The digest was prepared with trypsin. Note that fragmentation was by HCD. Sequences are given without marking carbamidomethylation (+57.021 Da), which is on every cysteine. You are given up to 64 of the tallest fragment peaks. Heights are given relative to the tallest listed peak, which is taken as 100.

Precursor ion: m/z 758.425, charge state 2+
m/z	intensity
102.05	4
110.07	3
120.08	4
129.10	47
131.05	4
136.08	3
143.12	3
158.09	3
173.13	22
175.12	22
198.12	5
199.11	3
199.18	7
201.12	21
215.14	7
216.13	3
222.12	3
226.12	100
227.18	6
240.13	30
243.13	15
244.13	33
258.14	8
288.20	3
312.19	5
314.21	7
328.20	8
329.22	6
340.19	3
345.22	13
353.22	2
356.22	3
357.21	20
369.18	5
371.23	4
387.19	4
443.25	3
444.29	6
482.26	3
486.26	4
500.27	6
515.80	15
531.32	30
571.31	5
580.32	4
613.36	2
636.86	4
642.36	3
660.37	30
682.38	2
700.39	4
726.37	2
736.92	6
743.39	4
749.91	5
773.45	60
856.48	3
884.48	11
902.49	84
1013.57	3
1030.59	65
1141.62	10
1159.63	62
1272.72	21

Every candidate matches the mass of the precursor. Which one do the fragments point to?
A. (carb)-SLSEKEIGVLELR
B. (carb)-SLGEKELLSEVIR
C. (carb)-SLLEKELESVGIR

(carb)-SLLEKELESVGIR, labeled C.

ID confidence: 99%
Fragment ions: b2-H2O at 226.12, y8 at 902.49, y9 at 1030.59, y10 at 1159.63, y7 at 773.45, b2 at 244.13, int EK-H2O at 240.13, y6 at 660.37, y5 at 531.32, y1 at 175.12, y11 at 1272.72, b3 at 357.21, int LE at 243.13, y9++ at 515.80, y3 at 345.22, y8-H2O at 884.48, y10-H2O at 1141.62, int EK at 258.14, y3-NH3 at 328.20, int LE-CO at 215.14, int LL-CO at 199.18, y4 at 444.29, int LL at 227.18, a3 at 329.22, int LEKE at 500.27, int EKE-H2O at 369.18, y10-H2O++ at 571.31, precursor-NH3++ at 749.91, int EKE at 387.19, b1 at 131.05, b6 at 743.39, int LEK at 371.23, y11++ at 636.86, b4 at 486.26, imm E at 102.05, y10++ at 580.32, y1-NH3 at 158.09, y9-NH3 at 1013.57, y6-H2O at 642.36, int LLE at 356.22, b7 at 856.48, a2 at 216.13, y2 at 288.20, b6-NH3 at 726.37, int LEK-H2O at 353.22